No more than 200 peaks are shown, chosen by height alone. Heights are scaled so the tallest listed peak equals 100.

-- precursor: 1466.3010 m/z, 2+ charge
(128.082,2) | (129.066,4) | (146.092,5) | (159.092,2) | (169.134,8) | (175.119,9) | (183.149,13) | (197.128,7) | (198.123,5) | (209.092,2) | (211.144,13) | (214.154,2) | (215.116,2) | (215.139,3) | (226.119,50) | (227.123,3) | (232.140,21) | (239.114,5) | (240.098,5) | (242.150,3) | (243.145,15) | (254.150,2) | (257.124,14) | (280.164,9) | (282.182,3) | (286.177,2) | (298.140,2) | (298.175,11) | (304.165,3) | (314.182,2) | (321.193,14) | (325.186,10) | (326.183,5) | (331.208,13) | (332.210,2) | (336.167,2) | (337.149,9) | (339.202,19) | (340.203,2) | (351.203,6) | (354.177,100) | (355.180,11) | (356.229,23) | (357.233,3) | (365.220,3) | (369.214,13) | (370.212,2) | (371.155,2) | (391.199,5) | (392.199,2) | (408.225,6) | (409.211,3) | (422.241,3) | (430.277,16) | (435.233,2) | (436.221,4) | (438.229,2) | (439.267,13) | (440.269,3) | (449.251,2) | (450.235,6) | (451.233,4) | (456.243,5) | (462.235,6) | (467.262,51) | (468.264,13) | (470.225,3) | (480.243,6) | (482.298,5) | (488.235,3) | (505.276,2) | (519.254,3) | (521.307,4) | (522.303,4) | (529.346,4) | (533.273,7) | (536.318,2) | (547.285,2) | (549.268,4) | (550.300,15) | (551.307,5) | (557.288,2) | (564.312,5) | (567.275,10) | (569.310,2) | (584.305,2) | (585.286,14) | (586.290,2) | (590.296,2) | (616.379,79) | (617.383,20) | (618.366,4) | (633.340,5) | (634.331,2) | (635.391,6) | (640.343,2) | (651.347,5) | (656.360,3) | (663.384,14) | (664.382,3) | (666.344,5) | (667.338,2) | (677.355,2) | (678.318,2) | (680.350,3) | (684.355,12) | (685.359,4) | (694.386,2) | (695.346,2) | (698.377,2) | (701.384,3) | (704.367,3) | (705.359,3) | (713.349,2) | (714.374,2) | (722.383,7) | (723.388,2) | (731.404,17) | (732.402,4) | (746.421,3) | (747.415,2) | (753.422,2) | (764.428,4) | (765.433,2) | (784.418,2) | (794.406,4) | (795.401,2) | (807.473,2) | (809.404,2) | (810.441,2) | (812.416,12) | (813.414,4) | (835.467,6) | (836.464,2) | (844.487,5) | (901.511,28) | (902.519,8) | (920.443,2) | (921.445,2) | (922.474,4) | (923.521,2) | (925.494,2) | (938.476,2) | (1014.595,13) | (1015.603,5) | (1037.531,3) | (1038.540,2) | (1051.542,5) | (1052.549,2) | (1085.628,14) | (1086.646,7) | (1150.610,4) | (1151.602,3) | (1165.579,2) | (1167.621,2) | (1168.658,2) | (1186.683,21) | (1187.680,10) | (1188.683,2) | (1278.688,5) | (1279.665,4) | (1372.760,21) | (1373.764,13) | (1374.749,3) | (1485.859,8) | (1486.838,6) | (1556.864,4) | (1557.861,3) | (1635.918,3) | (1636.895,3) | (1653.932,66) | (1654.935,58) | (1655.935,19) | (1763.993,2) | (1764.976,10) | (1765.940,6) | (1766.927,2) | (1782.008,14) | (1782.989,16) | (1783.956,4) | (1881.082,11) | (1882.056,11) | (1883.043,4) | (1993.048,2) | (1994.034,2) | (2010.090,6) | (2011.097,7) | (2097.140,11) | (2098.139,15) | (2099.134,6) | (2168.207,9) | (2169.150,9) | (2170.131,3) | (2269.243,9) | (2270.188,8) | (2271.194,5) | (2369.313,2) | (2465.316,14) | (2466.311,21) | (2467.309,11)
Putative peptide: LPQQPVTASEVQPALWTALGIDSVVVGR
Probability correct: 0.99
Other contenders: none close
Modifications: none | Chemical formula: C132H215N35O40 | Monoisotopic mass: 2930.5866 Da | Intensity explained: 72% | Protein match: Tol-Pal system protein TolB (tolB, B4ESS4) | Protein positions: 78-105 | Order not fixed by the main ion series: L1-P2
Peak labels:
| m/z | ion |
|---|---|
| 159.092 | W immonium |
| 169.134 | int(PV-CO) |
| 175.119 | y1+ |
| 183.149 | a2+ |
| 197.128 | int(PV) |
| 198.123 | int(PQ-CO) |
| 211.144 | b2+ |
| 215.116 | y2-NH3+ |
| 226.119 | int(PQ) |
| 227.123 | int(PQ) iso1 |
| 232.140 | y2+ |
| 242.150 | int(ALG) |
| 257.124 | int(QQ) |
| 280.164 | int(PVT-H2O) |
| 282.182 | int(PAL) |
| 286.177 | int(TAL) |
| 298.175 | int(PVT) |
| 314.182 | y3-NH3+ |
| 321.193 | b3-H2O+ |
| 325.186 | int(QPV) |
| 331.208 | y3+ |
| 332.210 | y3+ iso1 |
| 339.202 | b3+ |
| 340.203 | b3+ iso1 |
| 354.177 | int(PQQ) |
| 355.180 | int(PQQ) iso1 |
| 369.214 | int(PVTA) |
| 430.277 | y4+ |
| 439.267 | a4+ |
| 440.269 | a4+ iso1 |
| 449.251 | b4-H2O+ |
| 450.235 | b4-NH3+ |
| 451.233 | int(PQQP) |
| 456.243 | int(PVTAS) |
| 467.262 | b4+ |
| 468.264 | int(PALW) |
| 529.346 | y5+ |
| 536.318 | a5+ |
| 547.285 | b5-NH3+ |
| 550.300 | int(PQQPV) |
| 551.307 | int(PQQPV) iso1 |
| 564.312 | b5+ |
| 569.310 | int(PALWT) |
| 585.286 | int(PVTASE) |
| 586.290 | int(PVTASE) iso1 |
| 616.379 | y6+ |
| 617.383 | y6+ iso1 |
| 635.391 | a6+ |
| 640.343 | int(PALWTA) |
| 651.347 | int(PQQPVT) |
| 663.384 | b6+ |
| 664.382 | b6+ iso1 |
| 714.374 | y7-NH3+ |
| 731.404 | y7+ |
| 732.402 | y7+ iso1 |
| 746.421 | b7-H2O+ |
| 764.428 | b7+ |
| 765.433 | b7+ iso1 |
| 807.473 | a8+ |
| 835.467 | b8+ |
| 836.464 | b8+ iso1 |
| 844.487 | y8+ |
| 901.511 | y9+ |
| 902.519 | y9+ iso1 |
| 1014.595 | y10+ |
| 1015.603 | y10+ iso1 |
| 1051.542 | b10+ |
| 1052.549 | b10+ iso1 |
| 1085.628 | y11+ |
| 1150.610 | b11+ |
| 1168.658 | y12-H2O+ |
| 1186.683 | y12+ |
| 1187.680 | y12+ iso1 |
| 1188.683 | y12+ iso2 |
| 1372.760 | y13+ |
| 1373.764 | y13+ iso1 |
| 1485.859 | y14+ |
| 1556.864 | y15+ |
| 1557.861 | y15+ iso1 |
| 1635.918 | y16-H2O+ |
| 1636.895 | y16-NH3+ |
| 1653.932 | y16+ |
| 1654.935 | y16+ iso1 |
| 1655.935 | y16+ iso2 |
| 1763.993 | y17-H2O+ |
| 1764.976 | y17-NH3+ |
| 1782.008 | y17+ |
| 2010.090 | y19+ |
| 2011.097 | y19+ iso1 |
| 2097.140 | y20+ |
| 2098.139 | y20+ iso1 |
| 2099.134 | y20+ iso2 |
| 2269.243 | y22+ |
| 2465.316 | y24+ |
| 2466.311 | y24+ iso1 |
| 2467.309 | y24+ iso2 |

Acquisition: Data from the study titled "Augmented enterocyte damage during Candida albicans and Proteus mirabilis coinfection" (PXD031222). Species listed for the study: Candida albicans and Proteus mirabilis HI4320. Sample conditions: strain: HI4320; medium: KBM cell culture medium; treatment: none (unconditioned medium); time: 5 h. Digestion of the proteins employed trypsin. Acquired on Q Exactive HF.